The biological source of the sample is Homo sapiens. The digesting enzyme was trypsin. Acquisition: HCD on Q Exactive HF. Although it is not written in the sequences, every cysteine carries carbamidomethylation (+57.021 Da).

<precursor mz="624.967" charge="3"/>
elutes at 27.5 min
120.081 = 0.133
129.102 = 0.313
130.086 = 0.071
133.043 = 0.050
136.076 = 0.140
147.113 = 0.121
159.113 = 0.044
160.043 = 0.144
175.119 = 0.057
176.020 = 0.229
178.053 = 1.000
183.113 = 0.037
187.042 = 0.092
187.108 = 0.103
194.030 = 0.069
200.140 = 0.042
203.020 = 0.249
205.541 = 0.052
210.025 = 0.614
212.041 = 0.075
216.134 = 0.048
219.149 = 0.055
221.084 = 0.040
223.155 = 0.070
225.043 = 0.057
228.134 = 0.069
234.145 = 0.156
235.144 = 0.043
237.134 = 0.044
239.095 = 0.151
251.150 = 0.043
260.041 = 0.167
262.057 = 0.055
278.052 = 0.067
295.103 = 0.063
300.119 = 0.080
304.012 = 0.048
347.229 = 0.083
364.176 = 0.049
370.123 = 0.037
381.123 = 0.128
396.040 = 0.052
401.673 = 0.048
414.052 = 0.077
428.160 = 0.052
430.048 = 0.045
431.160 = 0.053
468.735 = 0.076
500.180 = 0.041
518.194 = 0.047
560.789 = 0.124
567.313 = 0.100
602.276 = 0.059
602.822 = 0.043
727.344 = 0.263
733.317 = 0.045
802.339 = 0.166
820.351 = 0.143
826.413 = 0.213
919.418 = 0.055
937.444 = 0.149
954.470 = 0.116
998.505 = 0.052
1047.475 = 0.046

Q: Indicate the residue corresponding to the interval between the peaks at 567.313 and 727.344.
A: Measured gap 160.031 versus residue mass 160.031: a match to cysteine (C) with carbamidomethylation.

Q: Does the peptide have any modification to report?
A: Yes. Modification list: oxidation on M7.

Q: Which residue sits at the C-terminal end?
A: Residue: lysine (K).

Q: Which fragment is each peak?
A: 147.113 [y1 +K], 234.145 [y2 +S], 347.229 [y3 +I], 567.313 [y5 +GY], 727.344 [y6 +C], 364.176 [y6^2], 826.413 [y7 +V], 954.470 [y8 +Q], 733.317 [b7], 820.351 [b8 +S], 919.418 [b9 +V], 1047.475 [b10 +Q], 129.102 [y1-18], 130.086 [y1-17], 216.134 [y2-18], 937.444 [y8-17], 468.735 [y8-18^2], 802.339 [b8-18], 401.673 [b8-18^2], 300.119 [internal PSD], 381.123 [internal CGY], 133.043 [imm C(cam)], 136.076 [imm Y]

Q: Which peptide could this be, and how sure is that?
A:
- ASKPSDM(+15.99)SVQVCGYISK (very high, 98%)

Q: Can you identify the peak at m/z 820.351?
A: The signal at m/z 820.351 corresponds to b8, namely the first 8 residues (ASKPSDMS), charge 1+.

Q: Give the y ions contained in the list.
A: y1, y2, y3, y5, y6, y7 and y8.

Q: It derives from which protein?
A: DnaJ homolog subfamily C member 13 (DNAJC13, O75165), residues 1463 to 1479.

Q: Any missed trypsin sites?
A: No missed sites.